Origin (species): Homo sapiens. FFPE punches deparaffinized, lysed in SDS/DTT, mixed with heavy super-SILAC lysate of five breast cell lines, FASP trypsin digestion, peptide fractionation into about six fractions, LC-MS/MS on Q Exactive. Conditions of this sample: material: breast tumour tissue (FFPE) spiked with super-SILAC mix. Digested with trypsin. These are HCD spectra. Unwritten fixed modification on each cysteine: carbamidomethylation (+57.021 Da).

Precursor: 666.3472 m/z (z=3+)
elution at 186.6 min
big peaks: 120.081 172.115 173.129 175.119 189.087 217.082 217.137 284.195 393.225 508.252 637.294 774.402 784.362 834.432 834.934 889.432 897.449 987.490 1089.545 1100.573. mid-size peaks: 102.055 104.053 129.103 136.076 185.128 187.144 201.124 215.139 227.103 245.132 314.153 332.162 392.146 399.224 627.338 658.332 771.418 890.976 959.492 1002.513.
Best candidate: SELPRFQELIFEDFAR
ID confidence: very high, 99%
Competing matches: nothing close
PTMs: none
Chemical formula: C92H137N23O27
Precursor mass error: +7.2 ppm
Taxon: Homo sapiens
Measured neutral mass: 1996.020 Da
Residues whose order the peaks leave open: S1-E2, P4-E8, F14-A15
Matched peaks: y1+ 175.119, y3+ 393.225, y4+ 508.252, y5+ 637.294, y6+ 784.362, y7+ 897.449, y13++ 834.432, y14++ 890.976, b2+ 217.082, b8+ 987.490, b9+ 1100.573, a2+ 189.087, a8+ 959.492, internal FED 392.146, internal PRFQE 658.332, internal PRFQEL 771.418, Imm-E 102.055, Imm-F 120.081, y13++ isotope 834.934